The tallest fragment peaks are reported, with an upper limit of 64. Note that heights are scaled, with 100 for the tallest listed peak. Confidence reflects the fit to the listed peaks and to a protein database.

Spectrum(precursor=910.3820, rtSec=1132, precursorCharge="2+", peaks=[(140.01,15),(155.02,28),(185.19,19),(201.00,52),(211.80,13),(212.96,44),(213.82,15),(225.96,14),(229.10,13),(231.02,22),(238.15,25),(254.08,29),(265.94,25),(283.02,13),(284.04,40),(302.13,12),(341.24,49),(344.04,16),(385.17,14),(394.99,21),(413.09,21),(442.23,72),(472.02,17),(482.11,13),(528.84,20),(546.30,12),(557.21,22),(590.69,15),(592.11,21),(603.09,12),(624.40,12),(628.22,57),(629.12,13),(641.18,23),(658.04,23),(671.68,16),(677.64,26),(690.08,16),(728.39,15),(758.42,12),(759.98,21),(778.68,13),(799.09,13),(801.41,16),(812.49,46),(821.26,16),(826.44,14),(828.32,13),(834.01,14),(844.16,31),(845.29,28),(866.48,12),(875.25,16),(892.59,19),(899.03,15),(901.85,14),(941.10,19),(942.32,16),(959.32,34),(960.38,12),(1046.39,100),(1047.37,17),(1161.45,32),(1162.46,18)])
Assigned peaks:
y1 +K[Label:13C(6)15N(2)]	155.02
y2 +V	254.08
y3 +S	341.24
y4 +T	442.23
y5 +D	557.21
y6 +A	628.22
y9 +DSE	959.32
y10 +S	1046.39
y11 +D	1161.45
y14²⁺ +ENN	759.98
b2 +ET	231.02
b3 +A	302.13
b2-H2O	212.96
b3-H2O	284.04
b4-H2O	413.09
b6-H2O	641.18
y8 or b8-NH3	844.16
y6 iso1	629.12
y9 iso1	960.38
y10 iso1	1047.37
y11 iso1	1162.46
Interpretation: ETAENNDSDSEADTSVK[Label:13C(6)15N(2)] (prob. 99%)
Mods: a heavy SILAC label on K17; Theoretical neutral mass: 1818.7483 Da; Share of listed intensity explained: 47%; Bond coverage: 11 of 16; Protein's organism: Saccharomyces cerevisiae; Order not shown by the fragments: E1-T2, E4-N6, D9-E11

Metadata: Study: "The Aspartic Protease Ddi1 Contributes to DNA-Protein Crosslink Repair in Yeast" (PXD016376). Biological source: Saccharomyces cerevisiae. Sample conditions: material: chromatin fraction. Proteins were proteolysed with trypsin. Instrument: Orbitrap Fusion, HCD. Low-resolution MS/MS; allow 0.5 m/z on fragment masses.